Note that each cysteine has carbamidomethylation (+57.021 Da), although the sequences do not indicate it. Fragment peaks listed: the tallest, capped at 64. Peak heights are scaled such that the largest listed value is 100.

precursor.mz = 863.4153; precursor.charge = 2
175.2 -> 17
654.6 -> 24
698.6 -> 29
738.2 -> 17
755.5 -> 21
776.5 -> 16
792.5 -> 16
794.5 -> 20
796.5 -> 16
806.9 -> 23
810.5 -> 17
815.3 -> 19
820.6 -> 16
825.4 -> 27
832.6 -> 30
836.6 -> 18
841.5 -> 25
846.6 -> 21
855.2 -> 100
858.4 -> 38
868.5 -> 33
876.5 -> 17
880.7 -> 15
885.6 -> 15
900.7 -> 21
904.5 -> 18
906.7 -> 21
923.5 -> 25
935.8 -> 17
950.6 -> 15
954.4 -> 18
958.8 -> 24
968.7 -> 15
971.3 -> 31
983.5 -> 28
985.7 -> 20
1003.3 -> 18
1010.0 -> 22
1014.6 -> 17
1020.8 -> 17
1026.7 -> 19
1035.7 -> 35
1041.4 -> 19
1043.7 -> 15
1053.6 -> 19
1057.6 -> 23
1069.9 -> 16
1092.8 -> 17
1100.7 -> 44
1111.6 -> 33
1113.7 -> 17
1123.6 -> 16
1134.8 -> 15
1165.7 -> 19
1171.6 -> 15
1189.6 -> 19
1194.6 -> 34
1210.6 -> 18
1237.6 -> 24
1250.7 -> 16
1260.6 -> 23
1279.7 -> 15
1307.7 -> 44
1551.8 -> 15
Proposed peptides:
1) NSEQRQDIAFAYQR	0.98
PTMs: none | Molecular formula: C73H112N24O25 | Intensity explained: 23% | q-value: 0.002 | Species: Pogona vitticeps | Measured neutral mass: 1724.816 Da
Fragment assignments: 175.2 = y1; 755.5 = y6; 868.5 = y7; 983.5 = y8; 1111.6 = y9; 698.6 = y11^2; 858.4 = b7; 971.3 = b8; 1189.6 = b10; 1260.6 = b11; 1551.8 = b13; 776.5 = b13^2; 954.4 = b8-NH3; 1171.6 = b10-H2O

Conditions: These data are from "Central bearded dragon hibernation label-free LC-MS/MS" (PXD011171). Species sampled: Pogona vitticeps. enzyme=trypsin. The mass spectrometer used for acquisition was Orbitrap Fusion Lumos. The fragment scans are low resolution (about ±0.5 m/z).